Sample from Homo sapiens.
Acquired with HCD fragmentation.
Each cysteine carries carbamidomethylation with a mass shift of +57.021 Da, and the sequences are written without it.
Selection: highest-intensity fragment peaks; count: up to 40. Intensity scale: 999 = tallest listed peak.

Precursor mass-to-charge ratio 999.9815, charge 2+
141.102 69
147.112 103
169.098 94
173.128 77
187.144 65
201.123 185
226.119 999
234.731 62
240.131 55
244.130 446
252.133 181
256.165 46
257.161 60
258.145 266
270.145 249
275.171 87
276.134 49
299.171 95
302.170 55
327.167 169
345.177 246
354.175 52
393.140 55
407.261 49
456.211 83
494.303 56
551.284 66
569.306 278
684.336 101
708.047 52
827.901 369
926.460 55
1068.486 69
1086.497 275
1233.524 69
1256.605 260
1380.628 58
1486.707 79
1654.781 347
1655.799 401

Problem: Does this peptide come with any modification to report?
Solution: Yes. Reportable: carbamylation on the N-terminus.

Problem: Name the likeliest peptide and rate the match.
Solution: (+43.01)-SLTPATEGLCNKDFFQK
Assignment confidence: 0.99
Lower-ranked matches: none close

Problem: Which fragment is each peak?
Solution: 147.112: y1, 275.171: y2, 569.306: y4, 684.336: y5, 926.460: y7, 1086.497: y8, 1256.605: y10, 1486.707: y12, 1654.781: y14, 827.901: y14++, 244.130: b2, 345.177: b3, 257.161: y2-H2O, 258.145: y2-NH3, 1068.486: y8-H2O, 226.119: b2-H2O, 327.167: b3-H2O, 141.102: internal-PA-CO, 169.098: internal-PA, 252.133: internal-TPA-H2O, 270.145: internal-TPA, 276.134: internal-FQ, 456.211: internal-PATEG

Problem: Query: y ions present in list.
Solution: y1, y2, y4, y5, y7, y8, y10, y12 and y14.